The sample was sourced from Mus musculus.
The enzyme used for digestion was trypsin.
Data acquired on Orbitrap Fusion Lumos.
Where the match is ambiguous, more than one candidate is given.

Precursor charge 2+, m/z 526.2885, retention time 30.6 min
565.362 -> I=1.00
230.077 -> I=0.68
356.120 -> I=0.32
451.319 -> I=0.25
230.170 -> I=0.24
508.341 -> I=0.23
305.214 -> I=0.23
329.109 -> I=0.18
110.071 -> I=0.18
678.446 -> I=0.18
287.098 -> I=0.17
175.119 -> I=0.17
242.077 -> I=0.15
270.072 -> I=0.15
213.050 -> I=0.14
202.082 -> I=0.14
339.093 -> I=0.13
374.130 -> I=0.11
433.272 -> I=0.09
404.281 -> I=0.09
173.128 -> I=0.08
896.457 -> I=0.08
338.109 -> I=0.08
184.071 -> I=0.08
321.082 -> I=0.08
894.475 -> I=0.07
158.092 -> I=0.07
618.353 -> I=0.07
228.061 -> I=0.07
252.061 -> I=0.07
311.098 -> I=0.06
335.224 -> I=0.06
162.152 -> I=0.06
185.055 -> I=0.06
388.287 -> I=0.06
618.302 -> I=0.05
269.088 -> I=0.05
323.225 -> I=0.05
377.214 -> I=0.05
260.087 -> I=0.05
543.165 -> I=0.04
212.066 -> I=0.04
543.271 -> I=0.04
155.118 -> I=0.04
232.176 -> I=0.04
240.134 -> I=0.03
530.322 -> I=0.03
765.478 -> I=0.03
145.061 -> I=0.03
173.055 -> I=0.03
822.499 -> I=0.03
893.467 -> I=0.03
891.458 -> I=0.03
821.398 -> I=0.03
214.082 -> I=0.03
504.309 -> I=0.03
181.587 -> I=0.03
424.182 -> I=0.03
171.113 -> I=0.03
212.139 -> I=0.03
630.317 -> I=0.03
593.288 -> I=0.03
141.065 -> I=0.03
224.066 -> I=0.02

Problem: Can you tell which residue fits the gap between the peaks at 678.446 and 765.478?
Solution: Here the gap is 87.032, a match for serine (S) with its residue mass of 87.032.

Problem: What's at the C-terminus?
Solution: Lysine (K)

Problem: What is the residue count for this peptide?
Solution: 8 amino acid residues.

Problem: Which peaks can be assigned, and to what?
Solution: int(GS) (145.061); int(IG) (171.113); int(DG) (173.055); a2 (202.082); b2-H2O (212.066); b2-NH3 (213.050); b2 (230.077); int(DGS-H2O) (242.077); int(DGS) (260.087); b3-H2O (269.088); b3-NH3 (270.072); b3 (287.098); cleaved tag (305.214); b4-H2O (356.120); b4 (374.130); y1 (451.319); y2 (508.341); y3 (565.362); y4 (678.446); y5 (765.478); y6 (822.499)

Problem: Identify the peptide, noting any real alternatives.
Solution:
* NDGSIGGK[+304.2071] (confident, 99%)

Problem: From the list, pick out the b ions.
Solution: b2, b3 and b4.

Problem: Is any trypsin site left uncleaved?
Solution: None were missed.

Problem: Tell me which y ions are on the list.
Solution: y1, y2, y3, y4, y5 and y6.

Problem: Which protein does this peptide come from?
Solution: Kinesin family member 13B (Kif13b, A0A286YCV9), residues 1762 to 1769.